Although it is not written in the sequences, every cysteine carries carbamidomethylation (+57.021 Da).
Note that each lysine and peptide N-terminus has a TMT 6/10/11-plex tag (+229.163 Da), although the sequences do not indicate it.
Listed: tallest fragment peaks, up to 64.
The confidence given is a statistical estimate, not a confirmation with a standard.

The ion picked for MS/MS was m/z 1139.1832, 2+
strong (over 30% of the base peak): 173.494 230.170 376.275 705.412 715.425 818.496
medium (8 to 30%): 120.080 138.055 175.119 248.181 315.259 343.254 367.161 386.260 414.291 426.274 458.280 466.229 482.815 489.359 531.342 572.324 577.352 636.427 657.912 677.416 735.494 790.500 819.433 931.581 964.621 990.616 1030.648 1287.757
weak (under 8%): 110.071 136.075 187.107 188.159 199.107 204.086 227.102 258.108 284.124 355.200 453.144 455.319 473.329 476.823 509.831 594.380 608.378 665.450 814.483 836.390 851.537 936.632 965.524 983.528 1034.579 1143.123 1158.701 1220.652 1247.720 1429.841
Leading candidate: IAYQLLVQEPSAVFIK
Certainty: 99%
PTMs: only the fixed ones | Calculated monoisotopic mass: 2276.3550 Da | Share of listed intensity explained: 51% | Cleavages seen: 13 of 15 | Order not shown by the fragments: P10-A12
Ion assignments: 120.080 [F immonium]; 136.075 [Y immonium]; 230.170 [intact tag]; 315.259 [a1]; 343.254 [b1]; 355.200 [int(PSAV)]; 376.275 [y1]; 414.291 [b2]; 489.359 [y2]; 577.352 [b3]; 636.427 [y3]; 677.416 [a4]; 705.412 [b4]; 735.494 [y4]; 790.500 [a5]; 818.496 [b5]; 931.581 [b6]; 990.616 [y7]; 1030.648 [b7]; 1158.701 [b8]; 1247.720 [y9]; 1287.757 [b9]

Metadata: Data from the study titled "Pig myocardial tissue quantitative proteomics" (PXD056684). Organism of origin: Sus scrofa domesticus. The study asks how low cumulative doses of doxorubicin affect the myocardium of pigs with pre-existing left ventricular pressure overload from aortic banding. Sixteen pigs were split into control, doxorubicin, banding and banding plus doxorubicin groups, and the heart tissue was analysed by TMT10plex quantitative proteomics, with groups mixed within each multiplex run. Digest: trypsin. Which instrument and fragmentation? Orbitrap Fusion and HCD.